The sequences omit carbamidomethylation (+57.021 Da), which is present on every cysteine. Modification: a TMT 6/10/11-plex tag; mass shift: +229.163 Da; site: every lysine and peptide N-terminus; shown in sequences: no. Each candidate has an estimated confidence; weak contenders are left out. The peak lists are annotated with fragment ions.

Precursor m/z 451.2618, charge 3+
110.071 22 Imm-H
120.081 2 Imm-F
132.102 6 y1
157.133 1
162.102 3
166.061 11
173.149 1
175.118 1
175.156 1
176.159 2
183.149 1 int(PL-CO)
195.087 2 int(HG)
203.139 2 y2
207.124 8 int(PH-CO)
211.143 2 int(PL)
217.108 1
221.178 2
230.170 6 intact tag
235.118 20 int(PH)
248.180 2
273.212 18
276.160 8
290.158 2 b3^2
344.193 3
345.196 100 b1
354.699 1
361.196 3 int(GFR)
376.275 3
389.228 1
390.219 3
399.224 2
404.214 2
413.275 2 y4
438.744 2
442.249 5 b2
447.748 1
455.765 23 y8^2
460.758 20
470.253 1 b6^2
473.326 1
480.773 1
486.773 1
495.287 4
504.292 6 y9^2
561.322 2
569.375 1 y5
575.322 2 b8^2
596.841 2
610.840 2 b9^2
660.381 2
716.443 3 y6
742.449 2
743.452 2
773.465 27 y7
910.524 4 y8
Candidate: DPHGFRPLAL
Est. probability: 0.99
Elemental formula: C60[13C]4H99N16[15N]O15 | Bond coverage: 8 of 9 | Neutral mass: 1350.764 Da | Cleavage: one end was not made by the enzyme

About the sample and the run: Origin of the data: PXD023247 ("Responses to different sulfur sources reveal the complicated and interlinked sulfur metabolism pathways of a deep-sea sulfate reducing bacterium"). Taxon: Oceanidesulfovibrio marinus. Recorded for this sample: run type: fraction series; strain: CS1; material: cells. Proteolytic enzyme: trypsin. Tandem mass spectra were obtained on Q Exactive Plus by means of HCD fragmentation.